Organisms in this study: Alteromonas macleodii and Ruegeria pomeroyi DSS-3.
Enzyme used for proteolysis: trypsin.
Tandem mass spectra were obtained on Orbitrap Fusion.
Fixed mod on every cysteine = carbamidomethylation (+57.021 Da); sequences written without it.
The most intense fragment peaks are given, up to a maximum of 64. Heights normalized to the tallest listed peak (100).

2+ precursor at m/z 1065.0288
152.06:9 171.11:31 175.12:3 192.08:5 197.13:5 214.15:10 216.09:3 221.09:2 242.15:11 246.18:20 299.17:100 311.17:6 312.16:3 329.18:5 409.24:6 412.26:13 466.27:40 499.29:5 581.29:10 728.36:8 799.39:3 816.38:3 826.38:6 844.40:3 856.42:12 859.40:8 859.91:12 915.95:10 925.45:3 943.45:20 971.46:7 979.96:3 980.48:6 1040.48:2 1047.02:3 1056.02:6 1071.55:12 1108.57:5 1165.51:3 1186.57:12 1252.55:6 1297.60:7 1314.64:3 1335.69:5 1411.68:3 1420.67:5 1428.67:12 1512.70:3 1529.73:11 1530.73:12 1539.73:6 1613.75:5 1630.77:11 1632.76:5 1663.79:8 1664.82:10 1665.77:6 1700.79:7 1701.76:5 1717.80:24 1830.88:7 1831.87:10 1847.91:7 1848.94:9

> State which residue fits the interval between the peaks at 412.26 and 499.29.
The spacing of 87.03 matches serine (S), whose residue mass is 87.03.

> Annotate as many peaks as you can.
ion	m/z
y2 +VK	246.18
y3 +Y	409.24
y4 +G	466.27
y5 +D	581.29
y6 +F	728.36
y7 +A	799.39
y8 +G	856.42
y9 +S	943.45
y10 +K	1071.55
y11 +D	1186.57
y12 +Q	1314.64
y13 +N	1428.67
y14 +T	1529.73
y15 +T	1630.77
y16 +S	1717.80
y16++	859.40
y17 +I	1830.88
y17++	915.95
y18++ +Q	979.96
b2 +GI	171.11
b3 +Q	299.17
b4 +I	412.26
b5 +S	499.29
b16	1663.79
y9-H2O	925.45
y12-NH3	1297.60
y14-NH3	1512.70
y15-NH3	1613.75
y16-NH3	1700.79
y18-NH3++	971.46
precursor-H2O++	1056.02
internal-IQ-CO	214.15
internal-GY	221.09
internal-IQ	242.15
internal-QIS-H2O	311.17
internal-QIS	329.18
y16++ iso1	859.91
y14 iso1	1530.73
y17 iso1	1831.87

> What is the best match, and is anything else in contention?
{"GIQISTTNQDKSGAFDGYVK": 0.99}

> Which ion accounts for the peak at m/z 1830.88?
m/z: 1830.88 | Ion: y17 | Description: the last 17 residues (ISTTNQDKSGAFDGYVK), charge 1+